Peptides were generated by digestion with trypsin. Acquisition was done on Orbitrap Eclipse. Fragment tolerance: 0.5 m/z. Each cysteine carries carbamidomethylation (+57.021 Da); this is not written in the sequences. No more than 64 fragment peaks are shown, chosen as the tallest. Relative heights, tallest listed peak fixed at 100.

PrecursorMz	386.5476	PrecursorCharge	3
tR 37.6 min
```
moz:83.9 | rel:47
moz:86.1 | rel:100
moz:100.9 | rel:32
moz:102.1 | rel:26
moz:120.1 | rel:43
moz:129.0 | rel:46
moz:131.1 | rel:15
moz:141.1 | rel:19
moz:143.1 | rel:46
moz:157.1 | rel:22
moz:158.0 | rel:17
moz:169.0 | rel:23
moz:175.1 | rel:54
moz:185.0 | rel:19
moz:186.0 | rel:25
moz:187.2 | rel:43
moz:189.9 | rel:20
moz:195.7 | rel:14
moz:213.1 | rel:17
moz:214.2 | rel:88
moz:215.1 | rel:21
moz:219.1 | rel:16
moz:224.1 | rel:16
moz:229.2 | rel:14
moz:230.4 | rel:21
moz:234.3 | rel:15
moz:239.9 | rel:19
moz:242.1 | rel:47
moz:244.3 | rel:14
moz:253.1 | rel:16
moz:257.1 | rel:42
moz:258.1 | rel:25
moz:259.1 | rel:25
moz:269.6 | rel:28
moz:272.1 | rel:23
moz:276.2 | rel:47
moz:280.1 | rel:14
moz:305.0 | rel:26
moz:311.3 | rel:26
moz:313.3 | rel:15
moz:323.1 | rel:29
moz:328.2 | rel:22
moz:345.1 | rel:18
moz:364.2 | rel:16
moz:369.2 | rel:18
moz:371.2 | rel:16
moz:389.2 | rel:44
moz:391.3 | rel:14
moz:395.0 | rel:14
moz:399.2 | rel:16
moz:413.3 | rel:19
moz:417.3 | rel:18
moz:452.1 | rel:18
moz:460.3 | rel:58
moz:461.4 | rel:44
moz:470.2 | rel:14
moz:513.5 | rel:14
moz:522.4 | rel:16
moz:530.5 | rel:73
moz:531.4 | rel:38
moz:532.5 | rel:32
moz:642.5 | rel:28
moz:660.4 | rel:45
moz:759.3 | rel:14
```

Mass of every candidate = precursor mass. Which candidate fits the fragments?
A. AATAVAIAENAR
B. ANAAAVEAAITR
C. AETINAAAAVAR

Answer: B

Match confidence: 99%
Assignments: y1 = 175.1; y2 = 276.2; y3 = 389.2; y4 = 460.3; y5 = 531.4; y6 = 660.4; b2 = 186.0; b3 = 257.1; b4 = 328.2; b5 = 399.2; a3 = 229.2; imm L/I = 86.1